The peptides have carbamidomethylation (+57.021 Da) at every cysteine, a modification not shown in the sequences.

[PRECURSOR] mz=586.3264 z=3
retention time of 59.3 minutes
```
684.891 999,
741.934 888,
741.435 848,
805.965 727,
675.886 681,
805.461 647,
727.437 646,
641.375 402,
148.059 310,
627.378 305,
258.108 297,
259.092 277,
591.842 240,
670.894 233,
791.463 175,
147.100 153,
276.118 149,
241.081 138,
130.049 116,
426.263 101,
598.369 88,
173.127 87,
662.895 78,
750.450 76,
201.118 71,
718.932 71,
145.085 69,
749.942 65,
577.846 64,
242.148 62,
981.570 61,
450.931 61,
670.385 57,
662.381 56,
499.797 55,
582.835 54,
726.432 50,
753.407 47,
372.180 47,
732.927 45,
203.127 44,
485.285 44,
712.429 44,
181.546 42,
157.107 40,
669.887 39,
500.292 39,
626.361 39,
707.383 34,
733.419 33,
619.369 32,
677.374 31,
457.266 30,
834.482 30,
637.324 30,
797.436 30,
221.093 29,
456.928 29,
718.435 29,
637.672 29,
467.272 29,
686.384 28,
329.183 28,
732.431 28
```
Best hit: RQLSLPRFPSVSLQE
Reliability: 99%
Close rivals: n/a
Modifications: none
Formula: C78H129N23O23
Theoretical neutral mass: 1755.9632 Da
Mass error: -3.3 ppm
Share of listed intensity explained: 70%
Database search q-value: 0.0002
From protein: Proline-rich protein 4 (PRR4, Q16378)
Organism: Homo sapiens
Neutral mass: 1755.957 Da
Order not fixed by the main ion series: R1-S4, P6-R7, P9-S10
Fragment annotation: 130.049 y(1)-H2O | 148.059 y(1) | 242.148 int QL | 258.108 y(2)-H2O | 259.092 y(2)-NH3 | 276.118 y(2) | 329.183 int QLS | 372.180 y(3)-NH3 | 426.263 b(7)(2+) | 467.272 b(4)-H2O | 485.285 b(4) | 499.797 b(8)(2+) | 582.835 b(10)-H2O(2+) | 591.842 b(10)(2+) | 598.369 b(5) | 641.375 b(11)(2+) | 675.886 b(12)-H2O(2+) | 684.891 b(12)(2+) | 732.431 b(13)-H2O(2+) | 732.927 b(13)-NH3(2+) | 741.435 b(13)(2+) | 741.934 b(13)(2+) iso1 | 805.461 b(14)(2+) | 805.965 b(14)(2+) iso1 | 834.482 b(7)-NH3 | 981.570 b(8)-NH3

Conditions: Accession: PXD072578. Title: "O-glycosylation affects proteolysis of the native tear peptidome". The sample was obtained from Homo sapiens. The sample: material: tear fluid; extract: endogenous peptides (10 kDa filtrate). Digestion: none; peptides measured without protease treatment. MS2 spectra: HCD, acquired on Orbitrap Eclipse.